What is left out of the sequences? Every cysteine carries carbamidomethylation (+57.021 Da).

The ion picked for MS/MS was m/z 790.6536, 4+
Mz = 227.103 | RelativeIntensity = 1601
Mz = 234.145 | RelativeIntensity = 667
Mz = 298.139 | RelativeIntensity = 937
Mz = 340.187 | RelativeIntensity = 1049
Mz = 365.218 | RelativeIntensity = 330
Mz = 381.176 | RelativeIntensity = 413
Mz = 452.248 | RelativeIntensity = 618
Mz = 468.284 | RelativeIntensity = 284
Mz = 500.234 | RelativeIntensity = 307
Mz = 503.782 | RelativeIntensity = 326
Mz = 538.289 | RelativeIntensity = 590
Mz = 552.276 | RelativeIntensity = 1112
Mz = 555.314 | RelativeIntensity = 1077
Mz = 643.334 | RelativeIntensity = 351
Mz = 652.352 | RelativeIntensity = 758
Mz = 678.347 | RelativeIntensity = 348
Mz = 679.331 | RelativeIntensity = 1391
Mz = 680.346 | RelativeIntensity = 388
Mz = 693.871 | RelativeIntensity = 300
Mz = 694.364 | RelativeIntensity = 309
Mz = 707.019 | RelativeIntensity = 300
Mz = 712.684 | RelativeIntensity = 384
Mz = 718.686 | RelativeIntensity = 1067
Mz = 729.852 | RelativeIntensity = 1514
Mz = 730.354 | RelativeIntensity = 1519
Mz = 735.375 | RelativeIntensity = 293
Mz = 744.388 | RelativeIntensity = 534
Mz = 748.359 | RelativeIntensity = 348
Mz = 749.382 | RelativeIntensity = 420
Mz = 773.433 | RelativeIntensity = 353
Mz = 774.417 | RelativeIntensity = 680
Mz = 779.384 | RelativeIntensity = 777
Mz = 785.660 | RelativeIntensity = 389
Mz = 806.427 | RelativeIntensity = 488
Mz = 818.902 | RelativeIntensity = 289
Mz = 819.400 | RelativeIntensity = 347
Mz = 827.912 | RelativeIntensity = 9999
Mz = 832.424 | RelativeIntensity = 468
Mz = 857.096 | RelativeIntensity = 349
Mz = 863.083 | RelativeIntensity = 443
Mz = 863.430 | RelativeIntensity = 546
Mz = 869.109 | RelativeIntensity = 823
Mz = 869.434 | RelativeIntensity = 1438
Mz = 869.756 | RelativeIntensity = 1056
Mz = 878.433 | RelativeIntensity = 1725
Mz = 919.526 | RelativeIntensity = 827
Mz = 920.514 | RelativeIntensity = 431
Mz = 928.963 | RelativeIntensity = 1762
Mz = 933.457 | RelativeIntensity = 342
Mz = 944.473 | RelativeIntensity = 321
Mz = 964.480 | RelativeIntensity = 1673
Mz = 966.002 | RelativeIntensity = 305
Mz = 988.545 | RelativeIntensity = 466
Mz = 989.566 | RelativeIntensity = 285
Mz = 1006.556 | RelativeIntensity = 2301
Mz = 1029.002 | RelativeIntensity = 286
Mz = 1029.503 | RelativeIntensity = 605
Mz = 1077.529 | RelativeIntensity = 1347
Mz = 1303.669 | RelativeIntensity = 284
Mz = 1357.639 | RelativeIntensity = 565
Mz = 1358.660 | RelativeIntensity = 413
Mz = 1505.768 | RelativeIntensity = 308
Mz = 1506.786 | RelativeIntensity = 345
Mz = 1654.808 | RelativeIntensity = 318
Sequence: SKPELPPGLSPEATTPVTPCRPEGGEAGLSK (probable, 90%)
Precursor error: -2.1 ppm
Intensity explained: 81%
Neutral mass: 3158.585 Da
Order not shown by the fragments: S1-L5, P6-L9, P19-R21, P22-L29, S30-K31
Peak labels: 227.103 is internal PE, 234.145 is y2, 298.139 is internal PEA, 340.187 is internal PEL, 365.218 is internal LPPG, 452.248 is internal PPGLS, 468.284 is internal KPEL, 500.234 is internal PEATT, 503.782 is b10^2, 538.289 is b5-NH3, 552.276 is y16^3, 555.314 is b5, 652.352 is b13^2, 679.331 is y13^2, 693.871 is b14-H2O^2, 694.364 is b14-NH3^2, 718.686 is y21^3, 729.852 is y14^2, 730.354 is y14^2+i, 744.388 is b15-H2O^2, 779.384 is y15^2, 818.902 is y16-H2O^2, 819.400 is y16-NH3^2, 827.912 is y16^2, 869.109 is y26^3, 869.434 is y17-H2O^2, 878.433 is y17^2, 919.526 is b9, 928.963 is y18^2, 944.473 is y10, 964.480 is y19^2, 988.545 is b10-H2O, 1006.556 is b10, 1029.002 is y20^2, 1029.503 is y20^2+i, 1077.529 is y21^2, 1303.669 is b13, 1357.639 is y13, 1505.768 is b15, 1654.808 is y16

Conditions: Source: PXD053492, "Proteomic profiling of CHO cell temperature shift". Sample origin: Cricetulus griseus. The sample: strain: CHO-K1 (monoclonal antibody producing); material: cells; medium: SFM-II; treatment: 37 °C (no shift). enzyme=trypsin. The instrument in this experiment was Orbitrap Eclipse; ions were fragmented by HCD.